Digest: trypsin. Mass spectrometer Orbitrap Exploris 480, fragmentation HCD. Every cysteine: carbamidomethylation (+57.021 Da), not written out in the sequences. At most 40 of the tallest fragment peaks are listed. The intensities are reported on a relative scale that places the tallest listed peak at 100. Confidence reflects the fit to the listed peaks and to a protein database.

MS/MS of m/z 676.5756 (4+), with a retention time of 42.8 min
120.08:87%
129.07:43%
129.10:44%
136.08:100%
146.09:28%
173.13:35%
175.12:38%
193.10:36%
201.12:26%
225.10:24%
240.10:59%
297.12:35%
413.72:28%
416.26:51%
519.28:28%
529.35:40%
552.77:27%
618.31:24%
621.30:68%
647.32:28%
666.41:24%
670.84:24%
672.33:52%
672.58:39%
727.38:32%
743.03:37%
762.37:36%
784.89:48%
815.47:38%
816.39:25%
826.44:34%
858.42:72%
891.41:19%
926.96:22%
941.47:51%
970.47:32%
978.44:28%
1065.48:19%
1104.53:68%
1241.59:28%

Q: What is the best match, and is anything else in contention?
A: QQGYSTVSHFN(deam)IVHYDCHLAAVR
Confidence: near certain
Also possible: none found

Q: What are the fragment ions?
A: 120.08 is Imm-F, 136.08 is Imm-Y, 173.13 is int TV-CO, 175.12 is y1, 201.12 is int TV, 225.10 is int SH, 240.10 is b2-NH3, 297.12 is b3-NH3, 413.72 is y7²⁺, 416.26 is y4, 529.35 is y5, 552.77 is y9²⁺, 618.31 is y15³⁺, 621.30 is y10²⁺, 647.32 is y16³⁺, 666.41 is y6, 670.84 is y11²⁺, 672.33 is prec-NH3⁴⁺, 672.58 is prec-NH3⁴⁺ M+1, 727.38 is y12²⁺, 743.03 is y19³⁺, 784.89 is y13²⁺, 816.39 is y21³⁺, 826.44 is y7, 858.42 is y14²⁺, 926.96 is y15²⁺, 941.47 is y8, 970.47 is y16²⁺, 1104.53 is y9, 1241.59 is y10

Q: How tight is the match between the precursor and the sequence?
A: Error +2.7 ppm vs. calculated m/z 676.5738.

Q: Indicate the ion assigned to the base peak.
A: What appears at m/z 136.08 is Imm-Y, namely the immonium ion of tyrosine.

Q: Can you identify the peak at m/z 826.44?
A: Peak at m/z 826.44, assigned y7: the last 7 residues (CHLAAVR), charge 1+.

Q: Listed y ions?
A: y1, y4, y5, y6, y7, y8, y9, y10, y11, y12, y13, y14, y15, y16, y19 and y21.